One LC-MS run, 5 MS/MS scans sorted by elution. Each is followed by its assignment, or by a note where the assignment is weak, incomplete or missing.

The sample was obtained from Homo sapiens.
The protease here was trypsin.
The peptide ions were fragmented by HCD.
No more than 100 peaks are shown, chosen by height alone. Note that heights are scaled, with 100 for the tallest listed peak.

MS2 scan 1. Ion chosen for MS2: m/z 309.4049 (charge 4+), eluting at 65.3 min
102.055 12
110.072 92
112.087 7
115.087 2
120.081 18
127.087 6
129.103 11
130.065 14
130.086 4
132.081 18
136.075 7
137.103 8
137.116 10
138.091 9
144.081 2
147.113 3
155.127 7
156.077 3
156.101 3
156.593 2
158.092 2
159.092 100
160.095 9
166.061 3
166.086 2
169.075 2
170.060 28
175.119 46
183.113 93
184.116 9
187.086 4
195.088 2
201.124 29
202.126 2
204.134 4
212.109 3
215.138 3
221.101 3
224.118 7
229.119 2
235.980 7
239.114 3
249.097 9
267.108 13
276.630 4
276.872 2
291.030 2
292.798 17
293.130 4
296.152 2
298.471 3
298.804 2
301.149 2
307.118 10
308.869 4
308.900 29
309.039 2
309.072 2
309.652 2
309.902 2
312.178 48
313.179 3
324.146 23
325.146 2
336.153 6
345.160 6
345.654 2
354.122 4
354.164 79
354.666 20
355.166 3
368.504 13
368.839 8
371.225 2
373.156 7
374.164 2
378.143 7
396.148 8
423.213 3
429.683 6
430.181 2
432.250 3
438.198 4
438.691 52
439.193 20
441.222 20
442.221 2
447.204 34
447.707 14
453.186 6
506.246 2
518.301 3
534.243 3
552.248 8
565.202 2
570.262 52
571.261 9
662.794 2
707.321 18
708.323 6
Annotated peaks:
y1+ +R 175.12
y2+ +H 312.18
y2++ 156.59
y3+ +E 441.22
y4+ +E 570.26
y5+ +H 707.32
y5++ 354.16
y6++ +W 447.20
y6+++ 298.47
y1-NH3+ 158.09
y3-H2O+ 423.21
y3-H2O++ 212.11
y4-H2O+ 552.25
y4-H2O++ 276.63
y5-H2O++ 345.16
y5-NH3++ 345.65
y6-H2O++ 438.20
y6-NH3++ 438.69
a2+ 215.14
int(Q[+0.9840]V-CO) 201.12
int(Q[+0.9840]V) 229.12
int(HE-CO) 239.11
int(HE-H2O) 249.10
int(HE) 267.11
int(WH-CO) 296.15
int(WH) 324.15
int(HEE-H2O) 378.14
int(HEE) 396.15
int(WHE) 453.19
Imm-E 102.06
Imm-H 110.07
Imm-R-NH3 112.09
Imm-W 159.09
Imm-W 13C 160.10
int(Q[+0.9840]V-CO) 13C 202.13
y6+++ 13C 298.80
y2+ 13C 313.18
int(WH) 13C 325.15
y5++ 13C 354.67
y5++ 13C2 355.17
y6-NH3++ 13C 439.19
y3+ 13C 442.22
y6++ 13C 447.71
y4+ 13C 571.26
y5+ 13C 708.32
Rank 1: IQ[+0.9840]VWHEEHR, almost certain
Elemental formula: C55H79N17O16; Stretches of unproven order: I1-V3

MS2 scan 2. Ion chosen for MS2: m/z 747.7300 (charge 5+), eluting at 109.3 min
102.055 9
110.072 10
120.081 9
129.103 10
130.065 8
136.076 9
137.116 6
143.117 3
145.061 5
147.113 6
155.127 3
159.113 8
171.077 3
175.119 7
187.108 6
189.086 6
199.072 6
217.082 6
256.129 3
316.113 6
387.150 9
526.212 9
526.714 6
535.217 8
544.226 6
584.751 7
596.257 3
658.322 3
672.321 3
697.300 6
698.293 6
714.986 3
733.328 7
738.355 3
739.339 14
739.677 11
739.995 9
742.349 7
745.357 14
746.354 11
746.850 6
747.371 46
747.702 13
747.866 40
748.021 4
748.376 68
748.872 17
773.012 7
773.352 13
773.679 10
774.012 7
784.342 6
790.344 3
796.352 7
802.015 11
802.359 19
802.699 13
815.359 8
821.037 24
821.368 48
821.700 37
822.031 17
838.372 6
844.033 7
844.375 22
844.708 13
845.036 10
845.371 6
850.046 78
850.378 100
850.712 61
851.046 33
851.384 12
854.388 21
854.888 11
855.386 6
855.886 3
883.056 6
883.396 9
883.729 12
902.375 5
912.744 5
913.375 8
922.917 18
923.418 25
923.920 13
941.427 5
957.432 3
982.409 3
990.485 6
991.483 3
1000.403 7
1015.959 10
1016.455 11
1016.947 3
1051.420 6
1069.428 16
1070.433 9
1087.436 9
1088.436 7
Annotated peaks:
y1+ +R 175.12
y7+ 658.32
y8+ +S 745.36
y10+ +PD 957.43
y17++ 854.39
y18++ +H 922.92
y19++ +W 1015.96
y21+++ +GQ 739.34
y22+++ +T 773.01
y23+++ +S 802.02
y24+++ +G 821.04
y25+++ +S 850.05
y26+++ +V 883.06
b2+ +GS 145.06
b6+ 596.26
b7+ +T 697.30
b8+ +S 784.34
b9+ +E 913.38
b10+ +S 1000.40
b11+ +S 1087.44
b11++ 544.23
y16-NH3++ 802.36
b10-H2O+ 982.41
b11-H2O+ 1069.43
b11-H2O++ 535.22
b12-H2O++ 584.75
int(SV-CO) 159.11
int(TS-H2O) 171.08
int(SV) 187.11
int(TS) 189.09
int(SE-H2O) 199.07
int(SE) 217.08
Imm-E 102.06
Imm-H 110.07
Imm-F 120.08
y21+++ 13C 739.68
y8+ 13C 746.35
y22+++ 13C 773.35
y22+++ 13C2 773.68
y22+++ 13C3 774.01
y24+++ 13C 821.37
y24+++ 13C2 821.70
y24+++ 13C3 822.03
y25+++ 13C 850.38
y25+++ 13C2 850.71
y25+++ 13C3 851.05
y17++ 13C 854.89
y17++ 13C2 855.39
y17++ 13C3 855.89
y26+++ 13C 883.40
y26+++ 13C2 883.73
y18++ 13C 923.42
y18++ 13C2 923.92
y19++ 13C 1016.46
y19++ 13C2 1016.95
b11-H2O+ 13C 1070.43
b11+ 13C 1088.44
Rank 1: GSAGHWTSESSVSGSTGQWHSESGSFRPDSPGSGNAR with an M+1 precursor, more likely than not; GSAGHWTSESSVSGSTGQ[+0.9840]WHSESGSFRPDSPGSGNAR, less likely
Deamidation and a 13C precursor both add about 1 Da.

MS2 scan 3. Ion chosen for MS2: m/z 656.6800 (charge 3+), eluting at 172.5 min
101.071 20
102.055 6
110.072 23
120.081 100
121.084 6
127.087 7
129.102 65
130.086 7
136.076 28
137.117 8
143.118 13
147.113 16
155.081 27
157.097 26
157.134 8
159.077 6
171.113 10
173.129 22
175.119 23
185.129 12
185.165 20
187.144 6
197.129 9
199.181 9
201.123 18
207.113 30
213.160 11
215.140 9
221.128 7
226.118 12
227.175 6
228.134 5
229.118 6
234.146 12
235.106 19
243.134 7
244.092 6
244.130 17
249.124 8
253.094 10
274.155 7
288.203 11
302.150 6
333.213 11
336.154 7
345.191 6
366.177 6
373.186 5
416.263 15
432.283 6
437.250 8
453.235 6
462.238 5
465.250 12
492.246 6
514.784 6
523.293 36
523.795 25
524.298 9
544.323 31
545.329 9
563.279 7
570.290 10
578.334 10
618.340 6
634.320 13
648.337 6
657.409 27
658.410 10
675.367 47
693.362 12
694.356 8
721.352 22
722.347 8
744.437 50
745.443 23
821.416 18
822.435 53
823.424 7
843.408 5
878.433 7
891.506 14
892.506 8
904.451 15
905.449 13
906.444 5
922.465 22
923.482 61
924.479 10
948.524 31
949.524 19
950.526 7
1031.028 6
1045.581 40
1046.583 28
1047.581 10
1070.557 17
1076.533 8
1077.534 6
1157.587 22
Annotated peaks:
y1+ +R 175.12
y2+ +L 288.20
y3+ +Q 416.26
y4+ +Q 544.32
y6+ +SL 744.44
y7+ +F 891.51
y8+ +G 948.52
y9+ +P 1045.58
y9++ 523.29
b2+ +LV 213.16
b4+ +DH 465.25
b5+ +I 578.33
b6+ +D 693.36
b7+ +Q 821.42
b8+ +T 922.47
b10+ +PG 1076.53
y7-H2O++ 437.25
y9-NH3++ 514.78
b8-H2O+ 904.45
a2+ 185.17
int(PGF) 302.15
int(DHI) 366.18
Imm-Q 101.07
Imm-H 110.07
Imm-F 120.08
Imm-F 13C 121.08
y9++ 13C 523.80
y9++ 13C2 524.30
y4+ 13C 545.33
y6+ 13C 745.44
y7+ 13C 892.51
b8-H2O+ 13C 905.45
y8+ 13C 949.52
y8+ 13C2 950.53
y9+ 13C 1046.58
y9+ 13C2 1047.58
b10+ 13C 1077.53
Rank 1: LVDHIDQTPGFSLQQLR with an M+1 precursor, highly likely
Elemental formula: C87H139N25O27; Stretches of unproven order: L1-V2, D3-H4, S12-L13

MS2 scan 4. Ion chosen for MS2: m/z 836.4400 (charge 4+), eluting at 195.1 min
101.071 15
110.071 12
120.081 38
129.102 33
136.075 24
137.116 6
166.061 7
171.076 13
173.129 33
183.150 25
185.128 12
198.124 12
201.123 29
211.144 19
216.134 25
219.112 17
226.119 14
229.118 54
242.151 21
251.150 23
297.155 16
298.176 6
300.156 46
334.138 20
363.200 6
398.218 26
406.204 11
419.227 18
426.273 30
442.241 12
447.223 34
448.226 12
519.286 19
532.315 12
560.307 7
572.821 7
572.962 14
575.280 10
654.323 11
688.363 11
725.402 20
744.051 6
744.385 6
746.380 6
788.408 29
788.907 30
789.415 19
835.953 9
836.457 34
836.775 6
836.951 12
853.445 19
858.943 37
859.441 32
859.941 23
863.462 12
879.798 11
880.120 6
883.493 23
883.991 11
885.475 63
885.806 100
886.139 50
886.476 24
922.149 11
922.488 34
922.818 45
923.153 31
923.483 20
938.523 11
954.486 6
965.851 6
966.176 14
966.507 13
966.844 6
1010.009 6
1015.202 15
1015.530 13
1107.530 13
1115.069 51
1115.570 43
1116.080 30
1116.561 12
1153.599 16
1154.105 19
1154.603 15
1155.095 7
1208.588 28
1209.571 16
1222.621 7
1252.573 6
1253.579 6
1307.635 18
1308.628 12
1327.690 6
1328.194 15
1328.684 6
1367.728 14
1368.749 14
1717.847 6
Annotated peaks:
y4+ 406.20
y5+ +I 519.29
y8+ +KTD 863.46
y10+ +ED 1107.53
y11+ +T 1208.59
y12+ +V 1307.64
y12++ 654.32
y14++ +AI 746.38
y16++ +PQ 858.94
y16+++ 572.96
y19++ +SSQ 1010.01
y21++ +PL 1115.07
y23++ +SK 1222.62
y25++ +PL 1327.69
y25+++ 885.48
y27+++ +LQ 965.85
b2+ +LD 229.12
b3+ +A 300.16
b4+ +F 447.22
b5+ +L 560.31
b6+ +Q 688.36
b16-NH3++ 853.45
a2+ 201.12
a4+ 419.23
a5+ 532.32
int(PL-CO) 183.15
int(AI) 185.13
int(QP-CO) 198.12
int(PL) 211.14
int(SK) 216.13
int(AF) 219.11
int(QP) 226.12
int(LQ) 242.15
int(PQA) 297.16
int(PLS) 298.18
int(DAF) 334.14
int(PLSK) 426.27
Imm-Q 101.07
Imm-F 120.08
b4+ 13C 448.23
y16++ 13C 859.44
y16++ 13C2 859.94
y25+++ 13C 885.81
y25+++ 13C2 886.14
y25+++ 13C3 886.48
y21++ 13C 1115.57
y21++ 13C2 1116.08
y12+ 13C 1308.63
y25++ 13C 1328.19
y25++ 13C2 1328.68
Rank 1: LDAFLQPLSKPLSSQPQAIVTEDKTDISSGR with an M+1 precursor, more likely than not; LDAFLQPLSKPLSSQ[+0.9840]PQAIVTEDKTDISSGR, less likely

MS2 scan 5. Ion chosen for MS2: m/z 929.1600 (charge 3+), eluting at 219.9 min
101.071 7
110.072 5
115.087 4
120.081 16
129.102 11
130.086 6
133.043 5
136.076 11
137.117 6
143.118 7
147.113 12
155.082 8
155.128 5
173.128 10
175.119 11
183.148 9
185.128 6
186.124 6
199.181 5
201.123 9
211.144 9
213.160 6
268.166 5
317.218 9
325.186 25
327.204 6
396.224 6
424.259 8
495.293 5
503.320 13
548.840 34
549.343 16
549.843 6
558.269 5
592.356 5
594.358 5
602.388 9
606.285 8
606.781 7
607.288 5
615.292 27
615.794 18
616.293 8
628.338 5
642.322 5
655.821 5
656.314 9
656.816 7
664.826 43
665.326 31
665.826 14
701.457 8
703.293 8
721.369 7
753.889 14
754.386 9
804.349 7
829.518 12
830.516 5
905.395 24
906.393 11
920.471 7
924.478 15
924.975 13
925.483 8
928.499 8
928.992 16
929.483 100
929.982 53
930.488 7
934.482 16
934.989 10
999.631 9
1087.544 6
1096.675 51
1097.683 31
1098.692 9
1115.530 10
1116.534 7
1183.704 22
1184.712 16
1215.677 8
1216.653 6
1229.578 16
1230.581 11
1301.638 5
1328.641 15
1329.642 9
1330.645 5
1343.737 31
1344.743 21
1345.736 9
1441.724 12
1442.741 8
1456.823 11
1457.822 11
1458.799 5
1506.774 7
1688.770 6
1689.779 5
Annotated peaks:
y1+ +K 147.11
y3+ +GI 317.22
y5+ +SV 503.32
y6+ +V 602.39
y7+ +V 701.46
y8+ +Q 829.52
y10+ +GI 999.63
y11+ +P 1096.68
y11++ 548.84
y12+ +S 1183.70
y12++ 592.36
y13+ +C[+57.0215] 1343.74
y14+ +L 1456.82
b7+ 804.35
b8+ +T 905.40
b10+ +PL 1115.53
b10++ 558.27
b11+ +N 1229.58
b11++ 615.29
b12+ +V 1328.64
b12++ 664.83
b13+ +L 1441.72
b13++ 721.37
y1-H2O+ 129.10
y1-NH3+ 130.09
b11-H2O++ 606.29
b12-H2O++ 655.82
b12-NH3++ 656.31
a10+ 1087.54
int(PG) 155.08
int(PL-CO) 183.15
int(PL) 211.14
int(VL) 213.16
int(PGI) 268.17
int(PLN) 325.19
int(LNV) 327.20
int(PGIQ) 396.22
int(PGIQV) 495.29
int(PGIQVV) 594.36
Imm-Q 101.07
Imm-C(cam) 133.04
y11++ 13C 549.34
y11++ 13C2 549.84
b11++ 13C 615.79
b11++ 13C2 616.29
b12-NH3++ 13C 656.82
b12++ 13C 665.33
b12++ 13C2 665.83
y8+ 13C 830.52
b8+ 13C 906.39
y11+ 13C 1097.68
y11+ 13C2 1098.69
b10+ 13C 1116.53
y12+ 13C 1184.71
b11+ 13C 1230.58
b12+ 13C 1329.64
b12+ 13C2 1330.65
y13+ 13C 1344.74
y13+ 13C2 1345.74
y14+ 13C 1457.82
Rank 1: SDTQRDTTPLNVLC[+57.0215]SPGIQVVSVGIK with an M+1 precursor, highly likely
Elemental formula: C118H202N34O41S; Stretches of unproven order: S1-T7, P9-L10, G17-I18, S22-V23, G24-I25